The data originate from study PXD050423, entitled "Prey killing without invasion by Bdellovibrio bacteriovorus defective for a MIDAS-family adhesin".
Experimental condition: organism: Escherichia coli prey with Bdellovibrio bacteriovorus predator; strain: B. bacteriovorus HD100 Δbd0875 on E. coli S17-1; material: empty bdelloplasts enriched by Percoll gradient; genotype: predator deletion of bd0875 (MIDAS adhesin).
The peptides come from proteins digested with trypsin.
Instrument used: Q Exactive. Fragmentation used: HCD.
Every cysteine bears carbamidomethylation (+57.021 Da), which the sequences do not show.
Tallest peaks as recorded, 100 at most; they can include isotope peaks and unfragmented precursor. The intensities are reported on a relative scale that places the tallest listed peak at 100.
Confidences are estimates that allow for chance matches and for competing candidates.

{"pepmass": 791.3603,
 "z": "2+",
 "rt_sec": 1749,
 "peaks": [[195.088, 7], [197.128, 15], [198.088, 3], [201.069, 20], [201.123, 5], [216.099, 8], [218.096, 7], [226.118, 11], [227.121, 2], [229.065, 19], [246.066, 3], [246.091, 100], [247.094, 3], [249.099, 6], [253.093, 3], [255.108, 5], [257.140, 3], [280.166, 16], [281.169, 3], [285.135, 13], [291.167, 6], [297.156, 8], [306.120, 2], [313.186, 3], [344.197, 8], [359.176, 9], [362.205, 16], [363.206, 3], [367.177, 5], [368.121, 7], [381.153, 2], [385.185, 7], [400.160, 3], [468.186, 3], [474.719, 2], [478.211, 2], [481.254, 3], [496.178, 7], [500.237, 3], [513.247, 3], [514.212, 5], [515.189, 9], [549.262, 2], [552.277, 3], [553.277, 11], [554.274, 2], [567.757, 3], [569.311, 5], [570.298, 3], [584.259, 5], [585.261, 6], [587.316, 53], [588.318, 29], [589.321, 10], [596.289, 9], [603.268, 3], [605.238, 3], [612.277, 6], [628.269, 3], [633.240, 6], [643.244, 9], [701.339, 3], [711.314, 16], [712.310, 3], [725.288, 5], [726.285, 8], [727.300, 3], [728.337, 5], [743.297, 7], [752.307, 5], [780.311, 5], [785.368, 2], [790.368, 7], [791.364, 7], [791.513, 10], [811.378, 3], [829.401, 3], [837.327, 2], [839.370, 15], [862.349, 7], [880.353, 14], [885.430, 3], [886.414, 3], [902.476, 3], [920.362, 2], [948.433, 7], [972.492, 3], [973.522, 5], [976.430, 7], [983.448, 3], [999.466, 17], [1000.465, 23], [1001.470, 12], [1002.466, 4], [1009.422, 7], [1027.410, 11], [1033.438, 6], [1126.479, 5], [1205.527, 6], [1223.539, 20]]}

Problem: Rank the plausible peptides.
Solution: MNIPVFHDDQHGTA
Certainty: 99%
Competing matches: n/a

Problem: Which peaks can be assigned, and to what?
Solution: 218.096 a2 | 229.065 b2-NH3 | 246.091 b2 | 247.094 b2 iso1 | 344.197 internal PVF | 359.176 b3 | 367.177 y4-H2O | 368.121 internal HDD | 381.153 internal DQH | 385.185 y4 | 400.160 internal FHD | 481.254 internal PVFH | 496.178 internal HDDQ | 513.247 y5 | 514.212 y9++ | 515.189 internal FHDD | 603.268 y11-H2O++ | 612.277 y11++ | 628.269 y6 | 711.314 internal PVFHDD | 725.288 y7-H2O | 743.297 y7 | 791.364 prec++ | 862.349 y8-H2O | 880.353 y8 | 1009.422 y9-H2O | 1027.410 y9 | 1126.479 y10 | 1205.527 y11-H2O | 1223.539 y11

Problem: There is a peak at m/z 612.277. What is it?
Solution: That's y11++ at m/z 612.277, in other words the last 11 residues (PVFHDDQHGTA), charge 2+.